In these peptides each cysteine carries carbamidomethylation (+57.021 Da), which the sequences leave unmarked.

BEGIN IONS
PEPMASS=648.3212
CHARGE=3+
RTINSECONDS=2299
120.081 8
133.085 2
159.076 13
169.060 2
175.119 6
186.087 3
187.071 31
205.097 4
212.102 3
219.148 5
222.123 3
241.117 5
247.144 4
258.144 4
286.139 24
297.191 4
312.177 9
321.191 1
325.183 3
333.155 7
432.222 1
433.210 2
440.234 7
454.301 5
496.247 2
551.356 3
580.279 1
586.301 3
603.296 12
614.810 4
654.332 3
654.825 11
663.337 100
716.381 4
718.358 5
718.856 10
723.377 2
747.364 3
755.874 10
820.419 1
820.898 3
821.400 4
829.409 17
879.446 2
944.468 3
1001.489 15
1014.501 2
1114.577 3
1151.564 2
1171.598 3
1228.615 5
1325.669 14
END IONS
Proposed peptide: DAVFGQPGGLGNNIYQHR
Confidence: 99%
Not ruled out: n/a
Monoisotopic mass: 1941.9446 Da
Precursor mass error: -1.4 ppm
Share of listed intensity explained: 90%
From protein: YTH domain-containing family protein 1 (YTHDF1, Q9BYJ9)
Taxon: Homo sapiens
Order not fixed by the main ion series: D1-A2, G5-Q6
Labelled peaks: y1 = 175.119, y2 = 312.177, y3 = 440.234, y4 = 603.296, y5 = 716.381, y7 = 944.468, y8 = 1001.489, y9 = 1114.577, y10 = 1171.598, y10^2+ = 586.301, y11 = 1228.615, y11^2+ = 614.810, y12 = 1325.669, y12^2+ = 663.337, y14^2+ = 755.874, y15^2+ = 829.409, b2 = 187.071, b3 = 286.139, b4 = 433.210, y12-17^2+ = 654.825, y13-17^2+ = 718.856, y14-17^2+ = 747.364, y15-17^2+ = 820.898, b2-18 = 169.060, a2 = 159.076, a3 = 258.144, int GQ = 186.087, int FG = 205.097, int PGG = 212.102, int VF-28 = 219.148, int VF = 247.144, int PGGL = 325.183, int FGQ = 333.155, int VFGQ = 432.222, int PGGLGN = 496.247, imm(F) = 120.081, y15-17^2+ isotope = 821.400

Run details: The analysed material came from Homo sapiens. Fragment ions were generated by HCD.